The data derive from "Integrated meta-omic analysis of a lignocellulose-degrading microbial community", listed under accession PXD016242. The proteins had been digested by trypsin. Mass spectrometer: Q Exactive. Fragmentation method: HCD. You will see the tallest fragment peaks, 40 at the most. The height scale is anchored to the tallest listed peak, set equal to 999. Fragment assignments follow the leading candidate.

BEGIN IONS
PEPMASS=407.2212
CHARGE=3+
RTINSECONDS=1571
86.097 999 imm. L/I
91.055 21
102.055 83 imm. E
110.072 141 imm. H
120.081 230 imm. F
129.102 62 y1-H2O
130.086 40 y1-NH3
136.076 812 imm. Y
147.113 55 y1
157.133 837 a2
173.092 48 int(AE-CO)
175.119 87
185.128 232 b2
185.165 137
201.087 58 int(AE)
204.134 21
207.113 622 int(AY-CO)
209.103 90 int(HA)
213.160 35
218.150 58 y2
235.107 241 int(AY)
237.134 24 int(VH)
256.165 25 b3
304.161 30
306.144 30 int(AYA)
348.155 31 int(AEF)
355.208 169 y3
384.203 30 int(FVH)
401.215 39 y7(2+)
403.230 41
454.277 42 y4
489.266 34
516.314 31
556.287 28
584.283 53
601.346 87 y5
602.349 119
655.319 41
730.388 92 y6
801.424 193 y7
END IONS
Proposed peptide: AIAYAEFVHAK (confident)
Modified residues: none
Elemental formula: C58H86N14O15
Calculated monoisotopic mass: 1218.6397 Da
Precursor error: +1.7 ppm
From protein: Chain A, Rubrerythrin From Pyrococcus Furiosus (COPRO5265_0476, B5Y7T8)
Position in protein: 44-54
Species: Coprothermobacter proteolyticus
Measured neutral mass: 1218.642 Da
Order not shown by the fragments: A1-I2